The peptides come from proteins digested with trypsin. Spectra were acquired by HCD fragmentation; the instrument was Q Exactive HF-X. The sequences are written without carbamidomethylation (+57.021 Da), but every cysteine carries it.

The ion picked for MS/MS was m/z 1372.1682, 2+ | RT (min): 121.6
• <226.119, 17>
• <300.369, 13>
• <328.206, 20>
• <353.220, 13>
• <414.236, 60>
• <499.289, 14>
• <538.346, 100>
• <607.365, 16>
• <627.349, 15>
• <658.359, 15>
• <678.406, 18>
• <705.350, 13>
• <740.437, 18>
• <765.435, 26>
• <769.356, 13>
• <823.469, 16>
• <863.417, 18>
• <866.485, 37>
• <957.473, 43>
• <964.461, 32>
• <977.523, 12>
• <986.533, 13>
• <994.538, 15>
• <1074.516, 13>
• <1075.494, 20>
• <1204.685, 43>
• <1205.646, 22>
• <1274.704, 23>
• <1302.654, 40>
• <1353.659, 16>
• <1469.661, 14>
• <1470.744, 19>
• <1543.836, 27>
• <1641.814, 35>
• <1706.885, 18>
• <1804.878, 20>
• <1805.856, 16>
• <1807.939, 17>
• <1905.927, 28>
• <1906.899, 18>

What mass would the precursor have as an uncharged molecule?
Computed: 2742.322 Da. Method: (m/z − 1.00728) × 2.

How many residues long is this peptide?
The peptide has 24 residues.

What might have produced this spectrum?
{"AVSLQQLTYGNVS[Phospho]PIQTSAS[Phospho]PLFR[Label:13C(6)]": "very strong, 99%"}

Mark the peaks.
mz,ion
328.206,y2
538.346,y4
705.350,y5
863.417,y7
964.461,y8
1302.654,y11
1469.661,y12
499.289,b5
627.349,b6
740.437,b7
607.365,y5-H3PO4
678.406,y6-H3PO4
765.435,y7-H3PO4
866.485,y8-H3PO4
994.538,y9-H3PO4
1074.516,y9-H2O
1075.494,y9-NH3
1204.685,y11-H3PO4
1470.744,y13-H3PO4
1641.814,y15-H3PO4
1804.878,y16-H3PO4
1905.927,y17-H3PO4
353.220,b4-H2O
823.469,b8-H2O
986.533,b9-H2O

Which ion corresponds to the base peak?
The ion at m/z 538.346 is y4, corresponding to the last 4 residues (PLFR), charge 1+.

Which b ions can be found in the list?
b5, b6 and b7.

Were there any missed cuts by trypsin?
It has none.

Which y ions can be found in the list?
y2, y4, y5, y7, y8, y11 and y12.